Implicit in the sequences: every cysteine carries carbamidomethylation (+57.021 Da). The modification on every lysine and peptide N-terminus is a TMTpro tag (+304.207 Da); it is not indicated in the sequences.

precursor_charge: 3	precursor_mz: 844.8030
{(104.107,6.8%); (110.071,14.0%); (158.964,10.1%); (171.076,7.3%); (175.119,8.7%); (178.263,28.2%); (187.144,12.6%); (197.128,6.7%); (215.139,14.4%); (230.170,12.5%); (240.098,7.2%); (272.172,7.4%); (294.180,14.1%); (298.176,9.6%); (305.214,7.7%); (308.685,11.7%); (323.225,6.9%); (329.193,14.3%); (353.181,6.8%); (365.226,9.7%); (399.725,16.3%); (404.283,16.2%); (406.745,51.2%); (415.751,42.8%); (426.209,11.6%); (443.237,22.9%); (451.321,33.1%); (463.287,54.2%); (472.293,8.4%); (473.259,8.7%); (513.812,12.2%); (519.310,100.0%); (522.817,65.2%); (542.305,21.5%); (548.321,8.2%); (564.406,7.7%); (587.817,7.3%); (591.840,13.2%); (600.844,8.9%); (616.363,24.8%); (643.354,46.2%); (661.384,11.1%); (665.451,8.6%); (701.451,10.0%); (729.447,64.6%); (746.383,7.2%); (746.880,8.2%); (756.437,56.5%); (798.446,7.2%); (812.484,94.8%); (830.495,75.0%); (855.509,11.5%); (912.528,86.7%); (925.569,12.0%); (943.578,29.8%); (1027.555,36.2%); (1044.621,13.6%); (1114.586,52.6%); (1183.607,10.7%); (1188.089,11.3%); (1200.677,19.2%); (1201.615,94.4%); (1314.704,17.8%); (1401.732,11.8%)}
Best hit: VDPLTITSSLSSDGVLTVNGPR
Certainty: 99%
Mods: only the fixed ones | Elemental formula: C103[13C]7H187N27[15N]2O38 | Precursor error: +4.1 ppm | Explained intensity: 65% | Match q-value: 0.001 | Protein's organism: Mus musculus | Observed mass: 2531.387 Da | Residues whose order the peaks leave open: none
Fragment annotation: 519.310: b2, 812.484: b5-18, 1201.615: y12, 912.528: y9, 830.495: b5, 729.447: b4, 756.437: y7, 1114.586: y11, 643.354: y6, 1027.555: y10, 943.578: b6, 616.363: b3, 443.237: y4, 542.305: y5, 1200.677: b9-18, 1314.704: y13, 404.283: b1, 215.139: LT internal, 329.193: y3, 1044.621: b7, 187.144: LT-28 internal, 925.569: b6-18, 1401.732: y14, 426.209: y4-17, 855.509: y8, 1183.607: y12-18, 701.451: a4, 175.119: y1, 305.214: whole tag, 272.172: y2, 197.128: LT-18 internal

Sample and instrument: Sample: Mus musculus. Sample details: material: heart. The digesting enzyme was trypsin. Precursors were fragmented using HCD; instrument: Orbitrap Fusion Lumos.